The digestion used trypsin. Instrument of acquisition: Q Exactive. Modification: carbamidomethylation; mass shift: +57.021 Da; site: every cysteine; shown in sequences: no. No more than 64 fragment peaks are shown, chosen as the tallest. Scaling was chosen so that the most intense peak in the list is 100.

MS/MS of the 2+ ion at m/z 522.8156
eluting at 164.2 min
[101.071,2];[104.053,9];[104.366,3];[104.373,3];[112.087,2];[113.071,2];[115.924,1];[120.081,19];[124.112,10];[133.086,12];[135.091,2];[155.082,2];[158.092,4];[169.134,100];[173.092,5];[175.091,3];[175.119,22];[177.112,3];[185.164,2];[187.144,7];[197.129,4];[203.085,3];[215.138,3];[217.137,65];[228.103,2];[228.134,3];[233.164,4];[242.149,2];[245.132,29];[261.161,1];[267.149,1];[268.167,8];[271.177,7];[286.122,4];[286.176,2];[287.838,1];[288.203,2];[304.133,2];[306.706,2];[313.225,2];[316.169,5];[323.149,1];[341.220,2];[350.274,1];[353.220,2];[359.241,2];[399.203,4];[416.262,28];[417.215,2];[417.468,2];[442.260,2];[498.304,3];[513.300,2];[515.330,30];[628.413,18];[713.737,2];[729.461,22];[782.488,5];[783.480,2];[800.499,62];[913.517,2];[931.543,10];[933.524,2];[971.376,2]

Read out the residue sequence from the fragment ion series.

The precursor is at m/z 522.8156, its charge is 2+, and its neutral mass is 1043.617 Da.

From the C-terminus, the y series, with water plus one proton (19.018) as its origin:
y1 175.119: +156.101 = R
y2 288.203: +113.084 = L/I
y3 359.241: +71.038 = A
y4 416.262: +57.021 = G
y5 515.330: +99.068 = V
y6 628.413: +113.083 = L/I
y7 729.461: +101.048 = T
y8 800.499: +71.038 = A
y9 931.543: +131.044 = M
From the last y ion to the whole peptide (MH+): 113.08 = L/I

The b series is read from the N-terminus and starts from a proton (1.007):
b2 245.132: +244.125 = possibly F + P, or L/I + M
b3 316.169: +71.037 = A
b4 417.215: +101.046 = T

LMATLVGALR matches; calculated mass 1043.616 Da. These steps cannot tell L from I.

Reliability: 99%
Interpreted peaks:
m/z 104.05: M immonium
m/z 112.09: R-NH3 immonium
m/z 155.08: int. AT-H2O
m/z 158.09: y1-NH3
m/z 173.09: int. AT
m/z 175.09: int. MA-CO
m/z 175.12: y1
m/z 187.14: int. TL-CO
m/z 197.13: int. TL-H2O
m/z 203.09: int. MA
m/z 215.14: int. TL
m/z 217.14: a2
m/z 228.13: int. VGA
m/z 242.15: int. GAL
m/z 245.13: b2
m/z 268.17: int. ATL-H2O
m/z 271.18: y2-NH3
m/z 286.12: int. MAT-H2O
m/z 286.18: int. ATL
m/z 288.20: y2
m/z 304.13: int. MAT
m/z 316.17: b3
m/z 341.22: int. LVGA
m/z 359.24: y3
m/z 399.20: b4-H2O
m/z 416.26: y4
m/z 417.22: b4
m/z 498.30: y5-NH3
m/z 515.33: y5
m/z 628.41: y6
m/z 729.46: y7
m/z 782.49: y8-H2O
m/z 783.48: y8-NH3
m/z 800.50: y8
m/z 931.54: y9